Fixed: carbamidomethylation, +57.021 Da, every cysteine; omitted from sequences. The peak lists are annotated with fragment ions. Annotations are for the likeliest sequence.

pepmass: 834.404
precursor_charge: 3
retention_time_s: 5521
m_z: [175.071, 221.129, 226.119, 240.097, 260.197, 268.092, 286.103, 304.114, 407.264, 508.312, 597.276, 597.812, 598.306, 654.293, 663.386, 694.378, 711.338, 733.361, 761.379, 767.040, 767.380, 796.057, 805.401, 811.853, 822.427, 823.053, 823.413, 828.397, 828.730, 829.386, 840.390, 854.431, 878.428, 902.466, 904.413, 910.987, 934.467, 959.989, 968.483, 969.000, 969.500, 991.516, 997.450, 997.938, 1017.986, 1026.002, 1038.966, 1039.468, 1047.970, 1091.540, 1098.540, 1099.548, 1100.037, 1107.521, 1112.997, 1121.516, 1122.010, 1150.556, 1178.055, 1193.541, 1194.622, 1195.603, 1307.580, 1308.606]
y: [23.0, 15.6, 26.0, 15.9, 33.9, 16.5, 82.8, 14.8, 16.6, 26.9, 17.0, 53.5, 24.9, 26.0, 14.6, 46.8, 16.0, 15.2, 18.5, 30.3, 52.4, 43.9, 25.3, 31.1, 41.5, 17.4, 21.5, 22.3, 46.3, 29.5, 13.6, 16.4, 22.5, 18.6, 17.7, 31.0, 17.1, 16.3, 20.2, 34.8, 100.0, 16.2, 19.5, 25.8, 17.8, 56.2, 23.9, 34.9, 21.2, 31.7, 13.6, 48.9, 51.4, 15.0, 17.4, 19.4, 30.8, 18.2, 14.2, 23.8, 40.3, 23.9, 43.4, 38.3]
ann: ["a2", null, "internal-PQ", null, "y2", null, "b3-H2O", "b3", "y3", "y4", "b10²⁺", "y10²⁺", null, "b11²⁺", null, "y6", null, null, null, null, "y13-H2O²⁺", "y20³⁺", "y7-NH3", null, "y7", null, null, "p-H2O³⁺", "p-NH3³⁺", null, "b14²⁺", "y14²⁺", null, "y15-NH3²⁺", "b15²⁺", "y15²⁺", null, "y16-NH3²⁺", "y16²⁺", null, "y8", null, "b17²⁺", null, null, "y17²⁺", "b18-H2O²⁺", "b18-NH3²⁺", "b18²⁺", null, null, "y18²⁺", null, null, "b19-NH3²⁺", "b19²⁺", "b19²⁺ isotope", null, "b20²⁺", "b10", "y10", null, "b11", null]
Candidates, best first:
1. DSTFDDIRKDNPQFQGETFIK - 99%
Mods: none
Calculated mass: 2500.1870 Da
Share of listed intensity explained: 67%
Protein: Ion channel associated enzyme (BATR1942_20010, A0ABM5M4F4)
Position in protein: 220-240
Organism: Bacillus atrophaeus
Neutral mass: 2500.190 Da

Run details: The sample comes from Bacillus atrophaeus ATCC 9372. Sample details: strain: ATCC 9372; material: spores; extract: SDS-PAGE single band, trypsin digest. Cleavage enzyme: trypsin. MS/MS acquired on Q Exactive HF.